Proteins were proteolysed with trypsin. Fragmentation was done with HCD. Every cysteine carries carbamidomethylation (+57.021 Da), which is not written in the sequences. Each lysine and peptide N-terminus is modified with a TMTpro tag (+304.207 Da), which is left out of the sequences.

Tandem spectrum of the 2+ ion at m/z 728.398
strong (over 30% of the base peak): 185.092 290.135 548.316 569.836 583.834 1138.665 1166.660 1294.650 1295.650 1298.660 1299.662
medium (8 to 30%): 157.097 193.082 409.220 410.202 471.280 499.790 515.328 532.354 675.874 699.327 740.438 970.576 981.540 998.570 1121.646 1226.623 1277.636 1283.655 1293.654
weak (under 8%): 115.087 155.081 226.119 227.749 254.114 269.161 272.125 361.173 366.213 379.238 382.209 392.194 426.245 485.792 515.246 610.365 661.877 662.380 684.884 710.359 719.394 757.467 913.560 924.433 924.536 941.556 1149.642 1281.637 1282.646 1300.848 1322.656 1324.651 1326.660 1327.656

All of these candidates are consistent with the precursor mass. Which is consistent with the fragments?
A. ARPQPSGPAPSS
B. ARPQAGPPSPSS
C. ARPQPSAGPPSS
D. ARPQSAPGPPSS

Best fit: A

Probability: 0.99
Peak annotations:
- 1138.665: a9+
- 290.135: y3+
- 583.834: b9++
- 1166.660: b9+
- 548.316: b8++
- 998.570: b7+
- 499.790: b7++
- 740.438: b4-NH3+
- 981.540: b7-NH3+
- 193.082: y2+
- 699.327: y8+
- 970.576: a7+
- 515.328: b2-NH3+
- 675.874: b11++
- 532.354: b2+
- 410.202: internal-PQPS
- 471.280: b6++
- 1149.642: b9-NH3+
- 913.560: a6+
- 226.119: internal-GPA
- 757.467: b4+
- 941.556: b6+
- 272.125: y3-H2O+
- 924.433: y10+
- 361.173: y4+
- 719.394: parent-H2O++
- 515.246: y6+